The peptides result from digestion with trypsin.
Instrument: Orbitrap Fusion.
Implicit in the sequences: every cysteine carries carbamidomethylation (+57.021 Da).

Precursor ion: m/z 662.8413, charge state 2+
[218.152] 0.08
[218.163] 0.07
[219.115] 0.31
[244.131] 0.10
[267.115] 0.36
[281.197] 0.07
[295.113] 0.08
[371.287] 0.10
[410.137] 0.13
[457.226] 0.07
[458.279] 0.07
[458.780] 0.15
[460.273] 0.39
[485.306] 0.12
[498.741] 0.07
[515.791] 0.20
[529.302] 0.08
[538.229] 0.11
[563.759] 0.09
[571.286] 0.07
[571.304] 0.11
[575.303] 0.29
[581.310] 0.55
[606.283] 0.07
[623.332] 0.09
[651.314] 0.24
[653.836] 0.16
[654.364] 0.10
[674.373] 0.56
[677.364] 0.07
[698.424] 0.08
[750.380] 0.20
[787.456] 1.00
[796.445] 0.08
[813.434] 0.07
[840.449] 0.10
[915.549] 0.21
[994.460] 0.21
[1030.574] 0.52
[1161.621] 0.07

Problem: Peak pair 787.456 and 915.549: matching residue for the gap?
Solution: The gap equals 128.093 and corresponds to lysine (K), which has a residue mass of 128.095.

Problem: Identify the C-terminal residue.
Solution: Lysine, K.

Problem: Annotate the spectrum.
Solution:
* 218.15 = y2 +AK
* 460.27 = y4 +EL
* 575.30 = y5 +D
* 674.37 = y6 +V
* 787.46 = y7 +L
* 915.55 = y8 +K
* 458.28 = y8²⁺
* 1030.57 = y9 +D
* 515.79 = y9²⁺
* 1161.62 = y10 +M
* 581.31 = y10²⁺
* 295.11 = b2 +YM
* 410.14 = b3 +D
* 538.23 = b4 +K
* 651.31 = b5 +L
* 750.38 = b6 +V
* 994.46 = b8 +DE
* 267.12 = a2
* 653.84 = p-H2O²⁺
* 244.13 = DK internal
* 457.23 = LVDE internal

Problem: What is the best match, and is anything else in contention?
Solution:
  YMDKLVDELAK (secure, 99%)